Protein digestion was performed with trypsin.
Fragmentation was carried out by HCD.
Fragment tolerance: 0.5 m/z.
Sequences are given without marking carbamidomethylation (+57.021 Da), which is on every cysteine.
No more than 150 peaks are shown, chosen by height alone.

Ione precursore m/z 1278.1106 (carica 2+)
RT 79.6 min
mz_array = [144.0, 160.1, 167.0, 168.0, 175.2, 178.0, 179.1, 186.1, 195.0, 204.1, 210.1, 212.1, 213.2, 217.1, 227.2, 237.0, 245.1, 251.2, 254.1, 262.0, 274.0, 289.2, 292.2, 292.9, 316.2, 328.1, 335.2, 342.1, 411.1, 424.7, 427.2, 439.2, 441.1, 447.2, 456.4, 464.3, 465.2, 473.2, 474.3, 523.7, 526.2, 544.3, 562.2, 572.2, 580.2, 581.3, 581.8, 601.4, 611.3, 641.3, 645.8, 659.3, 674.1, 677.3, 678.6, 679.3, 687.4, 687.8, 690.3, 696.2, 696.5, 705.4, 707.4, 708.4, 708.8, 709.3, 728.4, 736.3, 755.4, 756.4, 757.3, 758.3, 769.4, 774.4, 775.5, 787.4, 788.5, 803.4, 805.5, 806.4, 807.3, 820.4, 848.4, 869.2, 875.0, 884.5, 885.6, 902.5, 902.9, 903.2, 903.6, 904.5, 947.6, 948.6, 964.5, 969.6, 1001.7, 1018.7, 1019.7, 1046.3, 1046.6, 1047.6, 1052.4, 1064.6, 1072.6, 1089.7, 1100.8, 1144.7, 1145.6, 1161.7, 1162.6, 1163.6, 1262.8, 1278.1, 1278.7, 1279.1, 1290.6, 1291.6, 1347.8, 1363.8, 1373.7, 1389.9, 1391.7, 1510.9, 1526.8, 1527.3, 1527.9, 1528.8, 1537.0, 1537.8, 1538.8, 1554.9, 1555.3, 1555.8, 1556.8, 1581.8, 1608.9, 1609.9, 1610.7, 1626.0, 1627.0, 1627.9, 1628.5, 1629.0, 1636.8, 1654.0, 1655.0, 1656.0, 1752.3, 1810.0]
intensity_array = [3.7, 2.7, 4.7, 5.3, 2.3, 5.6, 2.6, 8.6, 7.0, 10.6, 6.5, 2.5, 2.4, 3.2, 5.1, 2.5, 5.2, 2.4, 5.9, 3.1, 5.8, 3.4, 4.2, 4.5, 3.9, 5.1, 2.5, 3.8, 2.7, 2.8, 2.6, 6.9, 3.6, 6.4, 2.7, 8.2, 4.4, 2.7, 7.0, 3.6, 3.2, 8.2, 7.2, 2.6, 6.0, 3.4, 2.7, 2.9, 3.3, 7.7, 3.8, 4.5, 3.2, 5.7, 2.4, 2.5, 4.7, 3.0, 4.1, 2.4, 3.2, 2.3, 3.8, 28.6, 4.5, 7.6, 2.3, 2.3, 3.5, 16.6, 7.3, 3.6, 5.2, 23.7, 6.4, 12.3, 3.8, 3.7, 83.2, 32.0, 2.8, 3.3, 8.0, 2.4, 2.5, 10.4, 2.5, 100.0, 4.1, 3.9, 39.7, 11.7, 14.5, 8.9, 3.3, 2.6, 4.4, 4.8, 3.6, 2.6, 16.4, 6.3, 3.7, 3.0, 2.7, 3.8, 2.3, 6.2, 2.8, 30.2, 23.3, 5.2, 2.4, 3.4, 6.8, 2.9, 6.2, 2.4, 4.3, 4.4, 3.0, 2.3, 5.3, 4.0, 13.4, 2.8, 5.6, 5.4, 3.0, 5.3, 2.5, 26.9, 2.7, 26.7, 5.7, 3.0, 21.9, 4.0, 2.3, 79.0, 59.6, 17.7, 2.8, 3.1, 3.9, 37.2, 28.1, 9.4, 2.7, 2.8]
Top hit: RPCFSSLVVDETYVPPPFSDDK (confidence 99%)
Calculated monoisotopic mass: 2554.2050 Da; Precursor mass error: +0.6 ppm
Peak labels: y4 (464.3); b4-NH3 (544.3); y5 (611.3); a6 (707.4); y6 (708.4); y7-H2O (787.4); y7 (805.5); y7 iso1 (806.4); b7 (848.4); y8-H2O (884.5); y8-H2O iso1 (885.6); y8 (902.5); b8 (947.6); b8 iso1 (948.6); y9 (1001.7); a9 (1018.7); b9 (1046.6); b9 iso1 (1047.6); b10-NH3 (1144.7); b10-NH3 iso1 (1145.6); b10 (1161.7); b10 iso1 (1162.6); a11 (1262.8); a12 (1363.8); b12-H2O (1373.7); b12 (1391.7); a13 (1526.8); b13-NH3 (1537.8); b13-NH3 iso1 (1538.8); b13 (1554.9); y14 (1608.9); y14 iso1 (1609.9); b14-NH3 (1636.8); b14 (1654.0); b14 iso1 (1655.0)